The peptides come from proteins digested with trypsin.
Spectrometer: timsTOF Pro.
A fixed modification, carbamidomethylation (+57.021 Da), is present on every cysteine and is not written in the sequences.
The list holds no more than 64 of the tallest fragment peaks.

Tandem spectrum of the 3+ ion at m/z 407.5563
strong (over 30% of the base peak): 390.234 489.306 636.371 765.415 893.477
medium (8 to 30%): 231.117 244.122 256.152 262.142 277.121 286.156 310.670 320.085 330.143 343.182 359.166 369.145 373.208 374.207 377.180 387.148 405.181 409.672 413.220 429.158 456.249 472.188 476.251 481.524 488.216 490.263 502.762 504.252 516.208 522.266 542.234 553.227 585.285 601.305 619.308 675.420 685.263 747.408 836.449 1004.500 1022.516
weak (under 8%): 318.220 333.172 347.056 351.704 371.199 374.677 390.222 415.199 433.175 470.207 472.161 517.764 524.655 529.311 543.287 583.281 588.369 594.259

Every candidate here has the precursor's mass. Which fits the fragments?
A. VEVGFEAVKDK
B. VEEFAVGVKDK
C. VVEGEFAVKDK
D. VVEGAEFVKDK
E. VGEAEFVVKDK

(D)

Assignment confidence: confident
Ions assigned: y2 at 262.142 | y3 at 390.234 | y4 at 489.306 | y5 at 636.371 | y6 at 765.415 | y7 at 836.449 | y8 at 893.477 | y9 at 1022.516 | b5 at 456.249 | b6 at 585.285 | y3-NH3 at 373.208 | y6-H2O at 747.408 | y6-H2O(2+) at 374.207 | y9-H2O at 1004.500 | y9-H2O(2+) at 502.762 | internal EF at 277.121 | internal FVKD at 490.263